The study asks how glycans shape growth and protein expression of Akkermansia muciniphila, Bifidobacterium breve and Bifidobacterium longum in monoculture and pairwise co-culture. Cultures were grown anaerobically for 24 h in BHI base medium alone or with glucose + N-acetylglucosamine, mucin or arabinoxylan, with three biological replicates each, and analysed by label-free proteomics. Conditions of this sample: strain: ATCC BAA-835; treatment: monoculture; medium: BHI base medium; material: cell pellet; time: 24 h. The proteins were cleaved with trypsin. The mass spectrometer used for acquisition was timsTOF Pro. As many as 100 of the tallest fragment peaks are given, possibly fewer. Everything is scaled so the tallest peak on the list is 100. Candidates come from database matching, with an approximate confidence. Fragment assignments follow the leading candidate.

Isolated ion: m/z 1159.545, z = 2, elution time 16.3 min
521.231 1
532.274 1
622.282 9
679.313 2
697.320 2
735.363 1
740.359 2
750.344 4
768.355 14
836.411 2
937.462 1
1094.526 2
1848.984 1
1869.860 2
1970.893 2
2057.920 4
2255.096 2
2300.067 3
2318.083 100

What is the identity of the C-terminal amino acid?
It is lysine (K).

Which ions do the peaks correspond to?
521.23 is y4, 622.28 is y5, 735.36 is y6, 836.41 is y7, 937.46 is y8, 1869.86 is y18, 1970.89 is y19, 2057.92 is y20, 697.32 is b6, 768.36 is b7, 1094.53 is b11, 532.27 is b5-H2O, 679.31 is b6-H2O, 750.34 is b7-H2O, 740.36 is a7, 2318.08 is prec

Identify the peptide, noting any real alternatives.
FLSTTM[+15.9949]APGTAEGTTTITQDMK
Assignment confidence: 0.99

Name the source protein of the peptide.
Outer membrane autotransporter barrel domain protein (Amuc_0687, B2UPY9), residues 636 to 657.

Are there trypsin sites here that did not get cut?
No missed cleavages.

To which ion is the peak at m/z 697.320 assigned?
The peak at m/z 697.320 comes from b6, that is, the first 6 residues (FLSTTM), charge 1+.